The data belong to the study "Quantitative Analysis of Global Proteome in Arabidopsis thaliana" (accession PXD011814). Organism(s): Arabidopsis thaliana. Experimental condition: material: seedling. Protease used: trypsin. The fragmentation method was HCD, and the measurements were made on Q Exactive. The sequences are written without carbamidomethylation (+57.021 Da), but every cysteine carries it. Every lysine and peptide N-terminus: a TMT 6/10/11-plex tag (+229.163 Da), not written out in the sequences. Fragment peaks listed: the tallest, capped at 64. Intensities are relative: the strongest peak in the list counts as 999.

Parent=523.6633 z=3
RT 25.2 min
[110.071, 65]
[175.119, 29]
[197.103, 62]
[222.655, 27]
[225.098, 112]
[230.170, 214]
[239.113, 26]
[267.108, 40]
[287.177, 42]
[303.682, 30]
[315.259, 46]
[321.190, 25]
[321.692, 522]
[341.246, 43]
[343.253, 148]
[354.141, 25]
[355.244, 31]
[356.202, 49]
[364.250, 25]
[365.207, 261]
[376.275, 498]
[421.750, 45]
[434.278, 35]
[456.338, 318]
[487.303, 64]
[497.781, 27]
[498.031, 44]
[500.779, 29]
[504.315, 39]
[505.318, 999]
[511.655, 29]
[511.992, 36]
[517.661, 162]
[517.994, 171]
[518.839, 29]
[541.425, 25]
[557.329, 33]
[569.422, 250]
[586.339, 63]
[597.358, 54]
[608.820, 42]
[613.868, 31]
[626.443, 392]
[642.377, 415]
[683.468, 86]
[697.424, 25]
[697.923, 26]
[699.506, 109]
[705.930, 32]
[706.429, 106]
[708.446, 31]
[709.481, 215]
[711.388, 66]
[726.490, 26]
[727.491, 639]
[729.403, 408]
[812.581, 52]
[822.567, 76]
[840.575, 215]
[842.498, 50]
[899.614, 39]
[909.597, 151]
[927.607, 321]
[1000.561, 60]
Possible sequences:
  LLIGTLSHEK [confident, 99%]
Elemental formula: C66[13C]8H127N15[15N]2O19
Calculated mass: 1567.9703 Da
Matched intensity: 87%
Bonds covered: 9 of 9
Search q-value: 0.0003
Order not shown by the fragments: none
Peaks accounted for: 110.071 (immonium H) | 197.103 (internal SH-CO) | 225.098 (internal SH) | 230.170 (whole tag) | 239.113 (internal HE-CO) | 267.108 (internal HE) | 315.259 (a1) | 321.692 (y3²⁺) | 343.253 (b1) | 354.141 (internal SHE) | 356.202 (y4-H2O²⁺) | 365.207 (y4²⁺) | 376.275 (y1) | 421.750 (y5²⁺) | 456.338 (b2) | 487.303 (y2-H2O) | 500.779 (y7²⁺) | 505.318 (y2) | 517.661 (precursor-H2O³⁺) | 517.994 (precursor-H2O³⁺ M+1) | 541.425 (a3) | 557.329 (y8²⁺) | 569.422 (b3) | 597.358 (b9²⁺) | 613.868 (y9²⁺) | 626.443 (b4) | 642.377 (y3) | 709.481 (b5-H2O) | 727.491 (b5) | 729.403 (y4) | 812.581 (a6) | 822.567 (b6-H2O) | 840.575 (b6) | 842.498 (y5) | 899.614 (a7) | 909.597 (b7-H2O) | 927.607 (b7) | 1000.561 (y7)